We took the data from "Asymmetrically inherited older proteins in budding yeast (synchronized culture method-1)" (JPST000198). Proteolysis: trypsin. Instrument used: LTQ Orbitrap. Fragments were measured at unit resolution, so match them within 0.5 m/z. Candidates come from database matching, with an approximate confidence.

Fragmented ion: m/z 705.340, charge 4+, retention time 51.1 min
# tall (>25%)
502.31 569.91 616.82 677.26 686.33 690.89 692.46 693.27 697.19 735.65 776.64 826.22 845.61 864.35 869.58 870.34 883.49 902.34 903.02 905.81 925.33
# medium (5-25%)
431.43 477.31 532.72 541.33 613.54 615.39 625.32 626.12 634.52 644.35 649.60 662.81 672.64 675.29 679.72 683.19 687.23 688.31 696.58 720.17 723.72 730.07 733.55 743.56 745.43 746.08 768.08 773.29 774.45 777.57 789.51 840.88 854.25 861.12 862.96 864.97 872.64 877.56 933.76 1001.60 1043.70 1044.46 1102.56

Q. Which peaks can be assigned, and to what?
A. y3 = 431.43, b10^2+ = 477.31, y4 = 502.31, b11^2+ = 541.33, y9^2+ = 569.91, y5 = 615.39, b13^2+ or y10^2+ = 634.52, b14^2+ = 662.81, y17^3+ = 677.26, y11^2+ = 690.89, b15^2+ = 720.17, b21^3+ = 735.65, y6 = 743.56, b9-17 or b22^3+ = 773.29, y13^2+ or b16^2+ = 776.64, y14^2+ or y21^3+ = 826.22, b17^2+ = 840.88, y23^3+ = 864.35, y15^2+ = 869.58, y7 = 872.64, y24^3+ = 883.49, y25^3+ = 902.34, y16^2+ = 933.76, y8 = 1001.60, y18^2+ = 1043.70, b21^2+ = 1102.56

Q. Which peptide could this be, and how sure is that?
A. NGGGGRPHGYQSVGNIEHEEQIAQQR (prob. 99%)

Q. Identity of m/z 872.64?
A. Ion y7 is the peak at m/z 872.64: the last 7 residues (EQIAQQR), charge 1+.